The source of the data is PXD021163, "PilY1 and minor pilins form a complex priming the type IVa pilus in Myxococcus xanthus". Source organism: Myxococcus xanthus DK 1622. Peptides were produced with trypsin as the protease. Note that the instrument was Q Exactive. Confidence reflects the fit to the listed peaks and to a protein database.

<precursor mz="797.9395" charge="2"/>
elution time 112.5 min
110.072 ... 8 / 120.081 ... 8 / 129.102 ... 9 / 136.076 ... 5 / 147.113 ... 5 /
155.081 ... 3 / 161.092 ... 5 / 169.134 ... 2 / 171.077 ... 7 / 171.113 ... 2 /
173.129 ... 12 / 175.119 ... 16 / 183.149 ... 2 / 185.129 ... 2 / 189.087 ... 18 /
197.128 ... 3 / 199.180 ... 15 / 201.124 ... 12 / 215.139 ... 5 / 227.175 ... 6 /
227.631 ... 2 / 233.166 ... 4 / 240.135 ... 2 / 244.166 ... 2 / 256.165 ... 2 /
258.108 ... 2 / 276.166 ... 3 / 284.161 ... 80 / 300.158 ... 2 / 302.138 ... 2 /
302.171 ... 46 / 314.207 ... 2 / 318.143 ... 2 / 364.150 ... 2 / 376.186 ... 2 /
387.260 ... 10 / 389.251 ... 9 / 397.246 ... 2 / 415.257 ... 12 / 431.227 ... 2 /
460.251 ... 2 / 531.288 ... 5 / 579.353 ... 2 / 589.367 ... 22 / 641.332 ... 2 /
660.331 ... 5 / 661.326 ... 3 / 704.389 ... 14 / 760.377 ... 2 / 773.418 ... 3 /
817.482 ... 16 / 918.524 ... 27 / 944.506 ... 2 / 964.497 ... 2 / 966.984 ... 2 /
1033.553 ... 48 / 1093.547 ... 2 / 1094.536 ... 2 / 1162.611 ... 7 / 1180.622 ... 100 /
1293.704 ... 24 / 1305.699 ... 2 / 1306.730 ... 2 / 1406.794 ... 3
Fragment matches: y1 (175.119), y2 (276.166), y3 (389.251), y5 (589.367), y6 (704.389), y7 (817.482), y8 (918.524), y9 (1033.553), y10 (1180.622), y11 (1293.704), y12 (1406.794), b2 (189.087), b3 (302.171), b4 (415.257), y10-H2O (1162.611), b2-H2O (171.077), b3-H2O (284.161), b4-H2O (397.246), a2 (161.092), a4 (387.260), int. SL-CO (173.129), int. TI-H2O (197.128), int. LI-CO (199.180), int. SL (201.124), int. TI (215.139), int. LI (227.175), int. SLI (314.207), int. FDT (364.150), int. IFD (376.186), F immonium (120.081)
Assignment: TSLIFDTIDTVLTR (confident, 99%)
Modified residues: none
Molecular formula: C71H119N17O24
Theoretical neutral mass: 1593.8614 Da
Source protein: Glu/Leu/Phe/Val dehydrogenase family protein (MXAN_1074, Q1DDD9)
Species: Myxococcus xanthus
Precursor neutral mass: 1593.864 Da
Residues whose order the peaks leave open: T1-S2, T10-V11